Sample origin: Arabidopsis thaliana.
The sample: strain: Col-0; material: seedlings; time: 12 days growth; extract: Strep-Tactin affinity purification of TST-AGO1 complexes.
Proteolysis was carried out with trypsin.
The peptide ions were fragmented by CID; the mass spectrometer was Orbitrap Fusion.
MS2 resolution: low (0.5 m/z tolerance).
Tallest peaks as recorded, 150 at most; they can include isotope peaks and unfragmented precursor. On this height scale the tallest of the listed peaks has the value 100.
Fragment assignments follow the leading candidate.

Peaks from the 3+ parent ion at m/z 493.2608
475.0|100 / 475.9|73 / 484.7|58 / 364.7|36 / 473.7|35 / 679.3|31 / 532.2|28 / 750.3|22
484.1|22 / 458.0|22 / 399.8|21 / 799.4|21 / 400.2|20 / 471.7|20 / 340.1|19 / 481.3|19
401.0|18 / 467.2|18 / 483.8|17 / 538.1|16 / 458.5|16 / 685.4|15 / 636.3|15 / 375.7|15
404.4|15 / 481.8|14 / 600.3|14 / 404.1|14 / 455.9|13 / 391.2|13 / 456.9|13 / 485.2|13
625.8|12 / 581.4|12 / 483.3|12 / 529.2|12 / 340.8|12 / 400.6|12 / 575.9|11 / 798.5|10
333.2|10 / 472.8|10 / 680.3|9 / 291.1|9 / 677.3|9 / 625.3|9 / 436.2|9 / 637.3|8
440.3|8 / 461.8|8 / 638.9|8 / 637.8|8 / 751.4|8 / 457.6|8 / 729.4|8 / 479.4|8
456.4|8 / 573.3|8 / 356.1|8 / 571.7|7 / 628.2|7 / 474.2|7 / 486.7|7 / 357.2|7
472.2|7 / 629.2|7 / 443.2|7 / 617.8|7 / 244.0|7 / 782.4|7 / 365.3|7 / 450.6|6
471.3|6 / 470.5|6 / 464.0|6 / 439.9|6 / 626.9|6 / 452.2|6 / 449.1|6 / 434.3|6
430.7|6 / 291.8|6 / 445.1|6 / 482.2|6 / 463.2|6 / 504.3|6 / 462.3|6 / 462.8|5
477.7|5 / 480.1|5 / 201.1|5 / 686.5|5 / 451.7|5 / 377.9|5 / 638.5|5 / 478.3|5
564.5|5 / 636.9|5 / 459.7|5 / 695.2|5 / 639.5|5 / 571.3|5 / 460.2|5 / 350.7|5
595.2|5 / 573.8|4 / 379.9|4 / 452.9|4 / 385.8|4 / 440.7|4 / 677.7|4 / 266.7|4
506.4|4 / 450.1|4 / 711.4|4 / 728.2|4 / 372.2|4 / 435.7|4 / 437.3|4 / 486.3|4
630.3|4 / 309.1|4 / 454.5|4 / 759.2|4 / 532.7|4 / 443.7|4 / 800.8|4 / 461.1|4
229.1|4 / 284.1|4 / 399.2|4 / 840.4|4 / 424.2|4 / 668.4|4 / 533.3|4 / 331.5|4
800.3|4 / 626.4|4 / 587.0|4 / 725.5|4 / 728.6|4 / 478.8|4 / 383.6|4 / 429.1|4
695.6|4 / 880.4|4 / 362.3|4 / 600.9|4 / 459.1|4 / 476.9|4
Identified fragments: 333.2 -> y(3) +EGK, 404.4 -> y(4) +A, 532.2 -> y(5) +Q, 679.3 -> y(6) +F, 750.3 -> y(7) +A, 375.7 -> y(7)^2+, 475.0 -> y(9)^2+ +AQ, 625.3 -> y(12)^2+ +KAT, 229.1 -> b(2) +DL, 529.2 -> b(5) +KAT, 600.3 -> b(6) +A, 364.7 -> b(7)^2+ +Q, 799.4 -> b(8) +A, 473.7 -> b(9)^2+ +F, 538.1 -> b(10)^2+ +Q, 637.8 -> b(12)^2+ +AE, 340.1 -> b(3)-NH3 or y(6)^2+, 400.2 -> b(8)^2+ or a(4), 680.3 -> y(6) 13C, 751.4 -> y(7) 13C, 800.3 -> b(8) 13C
Potential peptides:
- DLKATAQAFQAEGK - confident
Molecular formula: C64H104N18O22
Precursor mass error: +2.2 ppm
Share of listed intensity explained: 29%
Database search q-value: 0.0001